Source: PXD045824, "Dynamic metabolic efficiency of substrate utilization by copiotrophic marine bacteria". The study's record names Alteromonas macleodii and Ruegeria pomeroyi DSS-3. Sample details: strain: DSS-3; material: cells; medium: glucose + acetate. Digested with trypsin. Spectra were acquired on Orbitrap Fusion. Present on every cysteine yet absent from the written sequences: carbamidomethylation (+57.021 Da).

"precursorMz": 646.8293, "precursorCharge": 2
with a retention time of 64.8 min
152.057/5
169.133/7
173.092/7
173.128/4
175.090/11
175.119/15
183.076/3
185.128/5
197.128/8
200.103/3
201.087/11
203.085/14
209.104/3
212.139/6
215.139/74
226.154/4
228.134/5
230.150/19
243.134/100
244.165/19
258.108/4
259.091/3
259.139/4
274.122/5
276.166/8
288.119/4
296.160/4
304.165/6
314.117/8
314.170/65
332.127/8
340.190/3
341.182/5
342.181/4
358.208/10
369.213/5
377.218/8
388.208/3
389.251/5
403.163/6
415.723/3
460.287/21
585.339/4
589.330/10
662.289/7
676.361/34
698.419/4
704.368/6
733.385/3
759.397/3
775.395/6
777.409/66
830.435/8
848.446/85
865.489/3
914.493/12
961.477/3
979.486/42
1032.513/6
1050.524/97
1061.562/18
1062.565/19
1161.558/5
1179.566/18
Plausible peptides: {"IEAMATSEALTR": 0.99}
Modified residues: none
Formula: C53H93N15O20S
Theoretical neutral mass: 1291.6442 Da
Explained intensity: 78%
Protein match: Cytosol aminopeptidase family protein (SPO3717, Q5LM47)
Taxon: Ruegeria pomeroyi
Neutral mass: 1291.644 Da
Residues whose order the peaks leave open: none
Labelled peaks:
y1	175.119
y2	276.166
y3	389.251
y4	460.287
y5	589.330
y6	676.361
y7	777.409
y8	848.446
y9	979.486
y10	1050.524
y11	1179.566
b2	243.134
b3	314.170
y2-NH3	259.139
y7-H2O	759.397
y8-H2O	830.435
y8-H2O^2	415.723
y9-H2O	961.477
y10-H2O	1032.513
y11-H2O	1161.558
b3-H2O	296.160
a2	215.139
int AT	173.092
int AM-CO	175.090
int EA-H2O	183.076
int AL	185.128
int EA	201.087
int AM	203.085
int AMA	274.122
int SEA	288.119
int EAM-H2O	314.117
int EAM	332.127
int EAMA	403.163
Looks chimeric with: TKFSELNLNPK, charge 2, m/z 645.86; its peaks: b2 230.150, y2 244.165, y3 358.208, b3 377.218, y5 585.339, y6 698.419, y8 914.493, y9 1061.562